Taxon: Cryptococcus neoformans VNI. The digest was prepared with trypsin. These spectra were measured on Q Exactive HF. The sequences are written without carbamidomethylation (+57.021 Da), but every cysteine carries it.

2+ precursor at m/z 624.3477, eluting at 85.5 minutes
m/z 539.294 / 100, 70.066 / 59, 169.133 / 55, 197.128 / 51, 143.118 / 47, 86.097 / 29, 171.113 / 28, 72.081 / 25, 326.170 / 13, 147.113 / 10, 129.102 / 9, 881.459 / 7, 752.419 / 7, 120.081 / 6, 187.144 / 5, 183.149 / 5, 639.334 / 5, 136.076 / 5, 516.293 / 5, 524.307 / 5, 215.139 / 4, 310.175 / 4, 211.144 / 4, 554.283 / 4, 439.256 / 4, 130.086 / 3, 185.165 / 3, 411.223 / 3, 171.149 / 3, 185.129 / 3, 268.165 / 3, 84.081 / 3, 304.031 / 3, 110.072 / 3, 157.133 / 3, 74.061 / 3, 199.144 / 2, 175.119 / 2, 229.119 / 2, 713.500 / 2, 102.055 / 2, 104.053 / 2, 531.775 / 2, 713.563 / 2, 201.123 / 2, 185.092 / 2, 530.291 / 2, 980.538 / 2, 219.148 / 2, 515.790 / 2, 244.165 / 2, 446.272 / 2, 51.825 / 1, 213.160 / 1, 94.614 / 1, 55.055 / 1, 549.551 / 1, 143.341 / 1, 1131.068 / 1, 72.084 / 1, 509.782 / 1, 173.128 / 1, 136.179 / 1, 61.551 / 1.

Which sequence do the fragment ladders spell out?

Taking the precursor at m/z 624.3477 with its charge of 2+, we get a neutral mass of 1246.681 Da.

Here is the y series, read from the C-terminus and starting from water plus a proton (19.018):
y1 147.113: +128.095 = K
y2 310.175: +163.062 = Y
y3 411.223: +101.048 = T
y4 524.307: +113.084 = L/I
y5 639.334: +115.027 = D
y6 752.419: +113.085 = L/I
y7 881.459: +129.040 = E
Taking the last y ion from MH+ leaves 366.23 = a stretch of undetermined residues

b ladder (N-terminus first), start = proton (1.007):
b2 171.113: +170.106 = a gap (could be A + V, or G + L/I, in either order)
b3 268.165: +97.052 = P

Given the precursor mass, the b ion at 268.165 and the y ion at 881.459 break bonds that are 99.07 apart: V

Partial sequence: [170.106 Da]PVELDLTYK. L is written for L/I.

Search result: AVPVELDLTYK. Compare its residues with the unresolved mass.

170.106 = AV (calculated 170.106)
The peptide's calculated mass is 1246.681 Da.

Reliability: confident
Annotation:
* 70.066 = P immonium
* 72.081 = V immonium
* 74.061 = T immonium
* 84.081 = K-NH3 immonium
* 86.097 = L/I immonium
* 102.055 = E immonium
* 129.102 = y1-H2O
* 130.086 = y1-NH3
* 136.076 = Y immonium
* 143.118 = a2
* 147.113 = y1
* 169.133 = internal VP-CO
* 171.113 = b2
* 187.144 = internal LT-CO
* 197.128 = internal VP
* 201.123 = internal VE-CO
* 215.139 = internal LT
* 229.119 = internal VE
* 268.165 = b3
* 310.175 = y2
* 326.170 = internal PVE
* 411.223 = y3
* 439.256 = internal PVEL
* 524.307 = y4
* 530.291 = y9-H2O 2+
* 539.294 = y9 2+
* 554.283 = internal PVELD
* 639.334 = y5
* 752.419 = y6
* 881.459 = y7